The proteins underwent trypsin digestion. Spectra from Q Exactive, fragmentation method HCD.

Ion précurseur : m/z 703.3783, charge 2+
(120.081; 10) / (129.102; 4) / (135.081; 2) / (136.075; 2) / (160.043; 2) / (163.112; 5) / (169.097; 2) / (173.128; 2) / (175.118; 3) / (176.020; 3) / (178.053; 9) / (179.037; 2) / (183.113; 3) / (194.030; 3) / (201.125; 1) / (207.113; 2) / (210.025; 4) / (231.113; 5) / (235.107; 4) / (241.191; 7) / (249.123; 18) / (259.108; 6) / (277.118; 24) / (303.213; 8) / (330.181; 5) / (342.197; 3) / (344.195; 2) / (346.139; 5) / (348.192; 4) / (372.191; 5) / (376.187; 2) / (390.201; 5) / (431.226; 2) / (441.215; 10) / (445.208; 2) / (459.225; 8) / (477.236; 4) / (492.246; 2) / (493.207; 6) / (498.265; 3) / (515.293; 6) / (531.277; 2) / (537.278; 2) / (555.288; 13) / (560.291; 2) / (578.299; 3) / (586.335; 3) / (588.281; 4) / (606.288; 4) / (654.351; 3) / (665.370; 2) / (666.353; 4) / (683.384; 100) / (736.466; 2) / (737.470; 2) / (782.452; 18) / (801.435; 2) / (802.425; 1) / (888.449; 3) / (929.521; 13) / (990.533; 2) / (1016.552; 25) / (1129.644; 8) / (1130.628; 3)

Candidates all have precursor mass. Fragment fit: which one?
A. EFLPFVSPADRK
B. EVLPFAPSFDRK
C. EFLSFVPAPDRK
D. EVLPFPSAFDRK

Option: C; peptide: EFLSFVPAPDRK.

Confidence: 99%
Fragment matches: Imm-F = 120.081; y1-H2O = 129.102; internal-PA = 169.097; internal-LS-CO = 173.128; internal-LS-H2O = 183.113; internal-LS = 201.125; internal-SF-CO = 207.113; internal-SF = 235.107; a2 = 249.123; b2-H2O = 259.108; b2 = 277.118; y2 = 303.213; internal-FLS-H2O = 330.181; y6++ = 342.197; internal-FVP = 344.195; internal-FLS = 348.192; b3-H2O = 372.191; b3 = 390.201; internal-SFVP = 431.226; b4-H2O = 459.225; b4 = 477.236; y4-NH3 = 498.265; y4 = 515.293; internal-PAPDR = 537.278; y5 = 586.335; b5-H2O = 606.288; y6-H2O = 665.370; y6-NH3 = 666.353; y6 = 683.384; y7 = 782.452; b7-H2O = 802.425; y8 = 929.521; y9 = 1016.552; y10 = 1129.644